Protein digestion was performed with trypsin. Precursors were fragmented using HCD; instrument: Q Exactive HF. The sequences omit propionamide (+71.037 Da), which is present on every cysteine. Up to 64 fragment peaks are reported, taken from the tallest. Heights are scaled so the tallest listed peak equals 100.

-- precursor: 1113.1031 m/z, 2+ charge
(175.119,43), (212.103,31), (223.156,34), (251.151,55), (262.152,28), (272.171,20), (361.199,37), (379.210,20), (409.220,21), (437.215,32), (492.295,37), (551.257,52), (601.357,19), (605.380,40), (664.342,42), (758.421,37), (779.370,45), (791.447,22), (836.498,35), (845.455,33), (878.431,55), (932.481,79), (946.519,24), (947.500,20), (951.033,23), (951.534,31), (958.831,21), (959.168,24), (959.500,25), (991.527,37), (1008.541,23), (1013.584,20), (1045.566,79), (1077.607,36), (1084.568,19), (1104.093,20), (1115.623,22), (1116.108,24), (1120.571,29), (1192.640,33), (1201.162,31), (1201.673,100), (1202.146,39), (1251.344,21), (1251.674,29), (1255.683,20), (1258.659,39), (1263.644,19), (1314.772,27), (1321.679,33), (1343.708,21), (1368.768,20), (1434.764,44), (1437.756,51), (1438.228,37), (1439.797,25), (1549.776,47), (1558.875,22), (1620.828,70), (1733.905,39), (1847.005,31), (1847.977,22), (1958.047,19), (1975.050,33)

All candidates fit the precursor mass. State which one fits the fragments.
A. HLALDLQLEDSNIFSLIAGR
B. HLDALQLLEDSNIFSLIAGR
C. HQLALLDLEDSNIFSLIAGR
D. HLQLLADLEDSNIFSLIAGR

The answer is D.

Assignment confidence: 99%
Fragment assignments: y1+ at 175.12, y10+ at 1077.61, y11+ at 1192.64, y12+ at 1321.68, y13+ at 1434.76, y14+ at 1549.78, y15+ at 1620.83, y16+ at 1733.91, y17+ at 1847.01, y18+ at 1975.05, b2+ at 251.15, b3+ at 379.21, b4+ at 492.30, b5+ at 605.38, b7+ at 791.45, y18-NH3+ at 1958.05, b3-H2O+ at 361.20, a2+ at 223.16, prec-H2O++ at 1104.09